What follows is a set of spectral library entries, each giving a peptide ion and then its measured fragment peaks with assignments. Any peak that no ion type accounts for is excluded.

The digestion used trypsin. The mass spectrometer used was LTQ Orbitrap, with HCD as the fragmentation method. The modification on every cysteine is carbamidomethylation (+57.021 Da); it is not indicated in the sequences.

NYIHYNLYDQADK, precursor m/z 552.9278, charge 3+
129.102,34% [y1-18] | 130.087,9% [y1-17]
136.076,100% [Imm-Y] | 147.113,21% [y1]
228.133,4% [int(NL)] | 244.094,6% [int(DQ)]
250.120,13% [a2] | 251.151,6% [int(IH)]
262.139,8% [y2] | 278.115,4% [b2]
333.178,12% [y3] | 444.205,4% [y4-17]
461.239,4% [y4] | 511.228,3% [b4-17]
528.259,4% [b4] | 576.263,28% [y5]
633.797,10% [y10^2+] | 739.327,15% [y6]
771.865,4% [y12^2+] | 805.367,5% [b6]
1129.506,7% [y9]
Certainty: 99%

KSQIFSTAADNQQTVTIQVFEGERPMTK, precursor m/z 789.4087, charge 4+
120.081,77% [Imm-F] | 129.103,68% [y1-18]
371.169,26% [int(NQQ)] | 457.275,30% [b4]
476.258,26% [y4] | 604.342,33% [b5]
661.335,42% [y11^2+] | 717.873,30% [y12^2+]
752.370,85% [b14-17^2+] | 768.395,69% [y13^2+]
792.426,36% [b7] | 818.431,100% [y7]
863.464,53% [b8] | 868.461,79% [y15^2+]
868.957,93% [y15^2+ 13C] | 932.488,53% [y16^2+]
1009.485,99% [y27^3+] | 1049.533,64% [b10]
1094.528,93% [y9] | 1193.591,72% [y10]
Certainty: 99%

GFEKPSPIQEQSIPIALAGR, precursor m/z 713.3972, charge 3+
120.081,19% [Imm-F] | 129.065,4% [int(AG)]
157.134,5% [int(IA-28)] | 175.119,8% [y1]
177.102,12% [a2] | 183.150,10% [int(PI-28)]
185.093,6% [int(PS)] | 185.128,6% [int(IA)]
198.088,4% [int(QS-18)] | 201.123,4% [int(SI)]
205.098,9% [b2] | 211.144,9% [int(PI)]
216.099,4% [int(QS)] | 240.097,6% [int(QE-18)]
258.109,4% [int(QE)] | 303.177,4% [y3]
349.223,17% [y7^2+] | 363.186,4% [b7-18^2+]
487.301,13% [y5] | 600.391,4% [y6]
646.321,4% [b6] | 655.825,5% [b12-18^2+]
664.835,5% [b12^2+] | 697.437,100% [y7]
810.516,4% [y8] | 856.457,12% [b8]
897.556,16% [y9] | 984.530,9% [b9]
1025.611,6% [y10] | 1113.553,6% [b10]
1154.647,6% [y11] | 1310.649,6% [b12-18]
Certainty: 99%

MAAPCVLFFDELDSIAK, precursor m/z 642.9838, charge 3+
120.081,100% [Imm-F] | 129.103,5% [y1-18]
147.113,7% [y1] | 175.090,8% [a2]
218.150,8% [y2] | 230.094,4% [int(PC-28)]
258.091,15% [int(PC)] | 267.149,9% [y5^2+]
274.122,7% [b3] | 316.151,5% [int(LDS)]
357.162,20% [int(PCV)] | 418.268,9% [y4]
470.243,7% [int(PCVL)] | 531.204,8% [b5]
533.293,8% [y5] | 630.274,24% [b6]
646.377,12% [y6] | 743.359,12% [b7]
775.424,10% [y7] | 890.441,26% [b8]
1037.520,19% [y9] | 1184.595,11% [y10]
Certainty: 99%